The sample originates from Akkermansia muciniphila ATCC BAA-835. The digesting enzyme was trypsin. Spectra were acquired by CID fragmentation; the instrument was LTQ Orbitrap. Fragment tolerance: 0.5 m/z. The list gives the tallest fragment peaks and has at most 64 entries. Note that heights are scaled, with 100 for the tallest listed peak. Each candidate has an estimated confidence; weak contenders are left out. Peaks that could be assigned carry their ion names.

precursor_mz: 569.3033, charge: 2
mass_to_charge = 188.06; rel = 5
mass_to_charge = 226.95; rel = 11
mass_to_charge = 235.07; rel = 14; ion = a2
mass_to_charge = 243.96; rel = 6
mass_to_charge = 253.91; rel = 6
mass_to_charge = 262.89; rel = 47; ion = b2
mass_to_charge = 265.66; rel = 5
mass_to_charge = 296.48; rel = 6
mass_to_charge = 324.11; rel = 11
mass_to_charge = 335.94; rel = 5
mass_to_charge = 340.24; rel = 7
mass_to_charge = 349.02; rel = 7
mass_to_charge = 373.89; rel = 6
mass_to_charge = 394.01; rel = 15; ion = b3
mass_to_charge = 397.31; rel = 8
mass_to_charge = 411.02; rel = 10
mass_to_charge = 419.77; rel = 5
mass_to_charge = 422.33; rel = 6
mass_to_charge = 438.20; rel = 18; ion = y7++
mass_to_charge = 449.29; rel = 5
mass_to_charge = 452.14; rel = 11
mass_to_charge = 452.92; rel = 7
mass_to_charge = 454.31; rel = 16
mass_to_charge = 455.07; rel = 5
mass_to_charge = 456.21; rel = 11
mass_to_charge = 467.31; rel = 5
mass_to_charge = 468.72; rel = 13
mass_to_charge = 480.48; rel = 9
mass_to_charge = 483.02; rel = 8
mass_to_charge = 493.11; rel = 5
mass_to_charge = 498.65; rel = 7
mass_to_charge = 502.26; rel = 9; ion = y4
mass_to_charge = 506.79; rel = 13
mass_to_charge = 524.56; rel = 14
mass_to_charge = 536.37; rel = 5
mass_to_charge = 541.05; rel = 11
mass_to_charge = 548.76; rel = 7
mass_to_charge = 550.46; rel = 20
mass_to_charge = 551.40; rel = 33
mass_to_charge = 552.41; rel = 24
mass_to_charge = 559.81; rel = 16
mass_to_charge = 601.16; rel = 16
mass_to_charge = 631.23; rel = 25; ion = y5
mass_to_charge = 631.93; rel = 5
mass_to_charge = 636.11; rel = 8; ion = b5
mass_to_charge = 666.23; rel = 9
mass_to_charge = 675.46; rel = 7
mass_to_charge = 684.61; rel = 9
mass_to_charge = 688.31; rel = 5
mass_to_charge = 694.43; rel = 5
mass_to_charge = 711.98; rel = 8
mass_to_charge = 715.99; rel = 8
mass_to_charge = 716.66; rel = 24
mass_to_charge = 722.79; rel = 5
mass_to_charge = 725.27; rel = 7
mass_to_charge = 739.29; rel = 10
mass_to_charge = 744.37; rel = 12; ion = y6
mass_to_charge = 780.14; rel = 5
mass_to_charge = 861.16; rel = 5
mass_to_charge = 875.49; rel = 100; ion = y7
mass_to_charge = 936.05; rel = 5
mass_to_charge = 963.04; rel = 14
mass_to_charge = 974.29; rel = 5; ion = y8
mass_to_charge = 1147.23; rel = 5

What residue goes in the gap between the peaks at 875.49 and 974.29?
The observed gap, 98.80, agrees with the residue mass of valine (V), 99.07.

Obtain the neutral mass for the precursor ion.
1136.592 Da, calculated as (m/z − 1.00728) × 2.

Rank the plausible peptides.
  YVMLEDLVR | 99%

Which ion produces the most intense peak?
m/z 875.49 is y7: the last 7 residues (MLEDLVR), charge 1+.

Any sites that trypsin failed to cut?
No, none.